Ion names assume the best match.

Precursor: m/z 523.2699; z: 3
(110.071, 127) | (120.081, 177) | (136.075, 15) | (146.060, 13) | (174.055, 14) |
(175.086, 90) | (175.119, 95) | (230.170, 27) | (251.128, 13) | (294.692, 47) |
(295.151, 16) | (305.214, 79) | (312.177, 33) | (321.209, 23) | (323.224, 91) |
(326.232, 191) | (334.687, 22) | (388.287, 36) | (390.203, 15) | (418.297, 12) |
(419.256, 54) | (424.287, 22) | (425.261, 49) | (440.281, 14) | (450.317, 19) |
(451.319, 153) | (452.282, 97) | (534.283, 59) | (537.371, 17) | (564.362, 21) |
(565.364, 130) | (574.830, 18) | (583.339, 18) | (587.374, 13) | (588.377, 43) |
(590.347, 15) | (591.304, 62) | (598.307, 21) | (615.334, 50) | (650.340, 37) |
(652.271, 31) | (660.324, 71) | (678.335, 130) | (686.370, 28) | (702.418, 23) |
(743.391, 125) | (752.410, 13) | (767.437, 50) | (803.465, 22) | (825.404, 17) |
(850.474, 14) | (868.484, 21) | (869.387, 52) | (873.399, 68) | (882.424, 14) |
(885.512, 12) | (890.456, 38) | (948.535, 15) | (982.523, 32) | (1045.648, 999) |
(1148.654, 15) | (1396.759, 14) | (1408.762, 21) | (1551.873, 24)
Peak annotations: {"imm H": 110.071, "imm F": 120.081, "y1": 175.119, "y2-NH3": 295.151, "intact tag": 305.214, "y2": 312.177, "b1": 419.256, "y3": 425.261, "b2": 534.283, "b3": 591.304, "y4-NH3": 598.307, "y4": 615.334, "a4": 650.340, "b4-H2O": 660.324, "b4": 678.335, "y5": 686.370, "y6": 743.391, "b5": 825.404, "b6": 882.424, "y7": 890.456}
Best hit: [TMTpro]-NDGSFGAW[Trp->Kynurenin]LHR
Probability correct: 90%
Other candidates: n/a
Modified residues: a TMTpro tag on the N-terminus and oxidation to kynurenine on W8
Formula: C63[13C]7H103N19[15N]2O20
Precursor mass error: +0.9 ppm
Protein match: Complement C4-B (C4b, P01029)
Residues: 1058-1068
Protein's organism: Mus musculus
Neutral mass: 1566.788 Da

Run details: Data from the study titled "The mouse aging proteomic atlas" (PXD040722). Sample species: Mus musculus. Sample conditions: strain: C57BL/6J; genotype: wild type; mixed in run: ages 6, 15, 24 and 30 months. The peptides result from digestion with trypsin. Measured on Orbitrap Fusion Lumos.